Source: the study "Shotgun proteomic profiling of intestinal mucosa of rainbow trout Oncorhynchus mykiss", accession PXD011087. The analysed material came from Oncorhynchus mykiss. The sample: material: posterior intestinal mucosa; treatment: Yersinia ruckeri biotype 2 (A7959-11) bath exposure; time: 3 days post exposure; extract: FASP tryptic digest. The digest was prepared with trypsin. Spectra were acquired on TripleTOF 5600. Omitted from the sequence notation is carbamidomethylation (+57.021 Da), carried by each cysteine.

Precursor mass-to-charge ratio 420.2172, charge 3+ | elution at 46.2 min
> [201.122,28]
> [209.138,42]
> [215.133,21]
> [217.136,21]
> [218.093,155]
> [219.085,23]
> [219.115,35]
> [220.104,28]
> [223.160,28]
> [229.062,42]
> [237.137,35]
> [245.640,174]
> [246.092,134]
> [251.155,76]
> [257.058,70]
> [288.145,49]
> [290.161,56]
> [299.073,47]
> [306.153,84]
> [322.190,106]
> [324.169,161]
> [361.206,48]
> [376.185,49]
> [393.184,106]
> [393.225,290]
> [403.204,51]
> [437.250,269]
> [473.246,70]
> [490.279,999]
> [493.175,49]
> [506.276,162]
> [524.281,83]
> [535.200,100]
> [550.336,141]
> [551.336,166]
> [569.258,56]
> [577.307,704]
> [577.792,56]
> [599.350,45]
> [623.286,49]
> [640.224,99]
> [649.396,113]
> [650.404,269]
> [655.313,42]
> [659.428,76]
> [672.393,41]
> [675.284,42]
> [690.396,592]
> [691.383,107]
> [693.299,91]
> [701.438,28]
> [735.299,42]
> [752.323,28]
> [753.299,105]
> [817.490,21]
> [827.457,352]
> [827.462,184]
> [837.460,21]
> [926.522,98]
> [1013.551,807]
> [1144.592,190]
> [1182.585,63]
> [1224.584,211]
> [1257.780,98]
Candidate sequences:
1) NMSVHLSPAFR 99%
Modified residues: none | Molecular formula: C55H87N17O15S | Precursor error: +0.7 ppm
What each peak is: {"int. LS": 201.122, "a2+": 218.093, "int. AF": 219.115, "b2-NH3+": 229.062, "int. VH": 237.137, "y4++": 245.640, "b2+": 246.092, "y2+": 322.190, "int. SVH": 324.169, "b7-H2O++": 376.185, "y3+": 393.225, "int. SVHL": 437.250, "y4-NH3+": 473.246, "y4+": 490.279, "b5+": 569.258, "y5+": 577.307, "y6-H2O+": 672.393, "y6+": 690.396, "y7+": 827.457, "y8+": 926.522, "y9+": 1013.551, "y10+": 1144.592}